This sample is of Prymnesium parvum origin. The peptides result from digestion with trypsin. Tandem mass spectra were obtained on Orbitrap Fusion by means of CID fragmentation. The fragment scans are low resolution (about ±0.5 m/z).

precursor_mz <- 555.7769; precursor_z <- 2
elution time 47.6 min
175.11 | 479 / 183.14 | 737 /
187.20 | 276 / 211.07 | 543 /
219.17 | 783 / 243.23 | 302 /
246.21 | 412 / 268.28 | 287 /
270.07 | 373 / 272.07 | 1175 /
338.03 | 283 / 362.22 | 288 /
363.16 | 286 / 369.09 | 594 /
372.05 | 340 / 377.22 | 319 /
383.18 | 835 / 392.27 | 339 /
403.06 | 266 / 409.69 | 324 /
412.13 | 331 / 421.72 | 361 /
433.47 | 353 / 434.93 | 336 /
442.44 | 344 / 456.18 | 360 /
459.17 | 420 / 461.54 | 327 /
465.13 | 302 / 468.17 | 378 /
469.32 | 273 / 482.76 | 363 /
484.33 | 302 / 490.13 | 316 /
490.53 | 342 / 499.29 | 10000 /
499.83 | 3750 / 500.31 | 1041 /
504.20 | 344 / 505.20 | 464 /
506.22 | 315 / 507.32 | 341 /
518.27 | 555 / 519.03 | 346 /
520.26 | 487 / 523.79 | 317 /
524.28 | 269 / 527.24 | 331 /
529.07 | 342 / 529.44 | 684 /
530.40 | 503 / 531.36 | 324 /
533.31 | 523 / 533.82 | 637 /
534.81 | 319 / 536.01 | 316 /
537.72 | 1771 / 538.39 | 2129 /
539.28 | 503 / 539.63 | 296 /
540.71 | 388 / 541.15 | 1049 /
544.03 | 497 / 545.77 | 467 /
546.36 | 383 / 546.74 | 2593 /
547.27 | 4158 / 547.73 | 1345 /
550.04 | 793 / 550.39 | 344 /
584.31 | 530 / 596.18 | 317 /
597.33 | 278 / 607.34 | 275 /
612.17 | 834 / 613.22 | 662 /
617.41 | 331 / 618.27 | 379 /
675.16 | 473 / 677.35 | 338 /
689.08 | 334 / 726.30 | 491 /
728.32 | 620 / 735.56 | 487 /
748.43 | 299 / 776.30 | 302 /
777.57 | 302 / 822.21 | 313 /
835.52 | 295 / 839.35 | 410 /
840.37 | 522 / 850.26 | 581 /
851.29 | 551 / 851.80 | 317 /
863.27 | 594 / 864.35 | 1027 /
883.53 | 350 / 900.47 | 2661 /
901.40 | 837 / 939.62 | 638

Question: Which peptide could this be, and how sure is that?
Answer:
* LPGDNDGGLPR - 99%

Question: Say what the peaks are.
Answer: 175.11 -> y1 | 272.07 -> y2 | 499.29 -> y5 | 728.32 -> y7 | 900.47 -> y9 | 211.07 -> b2 | 383.18 -> b4 | 612.17 -> b6 | 726.30 -> b8 | 839.35 -> b9 | 183.14 -> a2 | 546.74 -> parent-H2O++ | 901.40 -> y9 M+1

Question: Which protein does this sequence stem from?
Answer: Uncharacterized protein (AB1Y20_011894, A0AB34IHT1), residues 119 to 129.